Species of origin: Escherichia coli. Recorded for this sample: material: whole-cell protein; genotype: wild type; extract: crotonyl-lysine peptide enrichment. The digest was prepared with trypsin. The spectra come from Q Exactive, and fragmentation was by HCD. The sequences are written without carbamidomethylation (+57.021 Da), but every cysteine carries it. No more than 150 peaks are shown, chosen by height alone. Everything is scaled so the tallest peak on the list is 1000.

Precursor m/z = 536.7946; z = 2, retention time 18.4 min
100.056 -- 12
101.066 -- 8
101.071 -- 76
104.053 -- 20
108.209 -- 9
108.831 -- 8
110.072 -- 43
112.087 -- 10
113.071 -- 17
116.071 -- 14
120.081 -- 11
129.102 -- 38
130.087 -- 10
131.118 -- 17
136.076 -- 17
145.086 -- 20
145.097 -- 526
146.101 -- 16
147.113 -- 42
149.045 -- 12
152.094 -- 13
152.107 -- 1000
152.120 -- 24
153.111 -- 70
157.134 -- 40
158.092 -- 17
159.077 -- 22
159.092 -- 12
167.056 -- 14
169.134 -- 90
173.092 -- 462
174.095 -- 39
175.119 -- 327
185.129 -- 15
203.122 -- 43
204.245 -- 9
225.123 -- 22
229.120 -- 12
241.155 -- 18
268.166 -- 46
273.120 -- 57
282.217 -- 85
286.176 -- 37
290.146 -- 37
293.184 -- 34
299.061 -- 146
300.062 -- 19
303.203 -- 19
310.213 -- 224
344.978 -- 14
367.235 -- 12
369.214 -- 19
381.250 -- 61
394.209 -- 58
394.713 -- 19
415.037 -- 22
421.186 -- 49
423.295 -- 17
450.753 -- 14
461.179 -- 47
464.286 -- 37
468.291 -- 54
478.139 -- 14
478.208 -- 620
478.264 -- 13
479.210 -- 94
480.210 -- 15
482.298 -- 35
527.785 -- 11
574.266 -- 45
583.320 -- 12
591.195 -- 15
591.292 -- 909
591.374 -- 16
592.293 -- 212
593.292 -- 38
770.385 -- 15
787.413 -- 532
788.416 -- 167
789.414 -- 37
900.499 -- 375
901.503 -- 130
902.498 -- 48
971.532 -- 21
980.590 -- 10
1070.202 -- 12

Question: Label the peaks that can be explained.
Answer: 175.119: y1 | 290.146: y2 | 421.186: y3 | 478.208: y4 | 591.292: y5 | 787.413: y6 | 394.209: y6++ | 900.499: y7 | 450.753: y7++ | 971.532: y8 | 173.092: b2 | 286.176: b3 | 482.298: b4 | 158.092: y1-NH3 | 273.120: y2-NH3 | 461.179: y4-NH3 | 574.266: y5-NH3 | 770.385: y6-NH3 | 268.166: b3-H2O | 464.286: b4-H2O | 145.097: a2 | 527.785: p-H2O++ | 157.134: int(AL-CO) | 185.129: int(AL) | 282.217: int(LK(cr)-CO) | 310.213: int(LK(cr)) | 367.235: int(K(cr)LG) | 381.250: int(ALK(cr)) | 423.295: int(LK(cr)L) | 104.053: imm(M) | 112.087: imm(R-NH3) | 146.101: a2 M+1 | 174.095: b2 M+1 | 394.713: y6++ M+1 | 479.210: y4 M+1 | 480.210: y4 M+2 | 592.293: y5 M+1 | 593.292: y5 M+2 | 788.416: y6 M+1 | 789.414: y6 M+2 | 901.503: y7 M+1

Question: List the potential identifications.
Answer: {"TALK(cr)LGMDR": 0.99}

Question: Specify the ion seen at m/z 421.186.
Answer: m/z 421.186 represents y3, namely the last 3 residues (MDR), charge 1+.

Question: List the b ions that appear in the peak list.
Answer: b2, b3 and b4.

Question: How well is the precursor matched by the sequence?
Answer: Referenced to the computed m/z of 536.7946, the error is 0.0 ppm.

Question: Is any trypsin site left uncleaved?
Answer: It has none.